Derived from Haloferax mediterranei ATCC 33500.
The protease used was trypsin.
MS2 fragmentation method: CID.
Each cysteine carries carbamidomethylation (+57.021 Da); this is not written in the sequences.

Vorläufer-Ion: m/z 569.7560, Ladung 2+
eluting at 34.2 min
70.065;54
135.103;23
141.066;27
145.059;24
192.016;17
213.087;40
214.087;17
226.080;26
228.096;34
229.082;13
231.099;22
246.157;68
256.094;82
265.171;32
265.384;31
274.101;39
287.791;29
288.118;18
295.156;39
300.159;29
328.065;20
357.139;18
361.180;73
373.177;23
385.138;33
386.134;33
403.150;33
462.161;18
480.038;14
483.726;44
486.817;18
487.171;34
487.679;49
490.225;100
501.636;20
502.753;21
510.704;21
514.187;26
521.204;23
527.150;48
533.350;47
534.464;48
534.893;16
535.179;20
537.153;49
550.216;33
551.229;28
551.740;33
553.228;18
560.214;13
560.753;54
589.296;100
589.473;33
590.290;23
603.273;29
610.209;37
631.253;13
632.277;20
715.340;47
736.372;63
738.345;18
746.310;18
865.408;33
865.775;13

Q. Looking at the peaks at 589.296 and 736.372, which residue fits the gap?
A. The gap equals 147.076 and corresponds to phenylalanine (F), which has a residue mass of 147.068.

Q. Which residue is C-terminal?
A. Residue: arginine (R).

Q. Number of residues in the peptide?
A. 10 residues in total.

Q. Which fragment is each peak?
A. 246.157 [y2 +AR] | 361.180 [y3 +D] | 490.225 [y4 +E] | 589.296 [y5 +V] | 295.156 [y5^2+] | 736.372 [y6 +F] | 865.408 [y7 +E] | 483.726 [y8^2+ +T] | 274.101 [b3 +DGT] | 403.150 [b4 +E] | 550.216 [b5 +F] | 256.094 [b3-H2O] | 385.138 [b4-H2O] | 145.059 [a2] | 560.753 [prec-H2O^2+] | 288.118 [internal GTE]

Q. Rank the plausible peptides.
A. DGTEFVEDAR
Estimated probability: 0.99

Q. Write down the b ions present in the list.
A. b3, b4 and b5.

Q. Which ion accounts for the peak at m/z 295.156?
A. The peak at m/z 295.156 is y5^2+: the last 5 residues (VEDAR), charge 2+.